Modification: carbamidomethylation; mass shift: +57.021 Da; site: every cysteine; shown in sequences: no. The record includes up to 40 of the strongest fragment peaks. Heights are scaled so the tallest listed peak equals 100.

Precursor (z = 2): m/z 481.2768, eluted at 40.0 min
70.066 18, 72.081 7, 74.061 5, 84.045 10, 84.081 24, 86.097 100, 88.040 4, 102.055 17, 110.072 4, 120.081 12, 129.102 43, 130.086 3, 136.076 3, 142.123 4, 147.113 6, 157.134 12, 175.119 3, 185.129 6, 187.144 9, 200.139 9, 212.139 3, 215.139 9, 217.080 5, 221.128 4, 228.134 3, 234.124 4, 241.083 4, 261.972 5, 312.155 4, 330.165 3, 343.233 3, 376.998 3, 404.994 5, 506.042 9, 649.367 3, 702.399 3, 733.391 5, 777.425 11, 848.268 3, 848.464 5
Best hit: LAGALNAGFK, favoured
Precursor neutral mass: 960.539 Da
Labelled peaks:
84.081 imm K-NH3
86.097 imm L/I
120.081 imm F
129.102 y1-H2O
130.086 y1-NH3
147.113 y1
157.134 a2
185.129 b2
200.139 internal LN-CO
228.134 internal LN
649.367 y6
777.425 y8
848.464 y9

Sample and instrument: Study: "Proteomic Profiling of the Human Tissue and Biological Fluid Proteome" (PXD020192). The sample is from Homo sapiens. Conditions of this sample: material: medulla oblongata; clinical group: normal. Proteins were proteolysed with trypsin. Peptides were fragmented with HCD and the spectra were recorded on Q Exactive HF.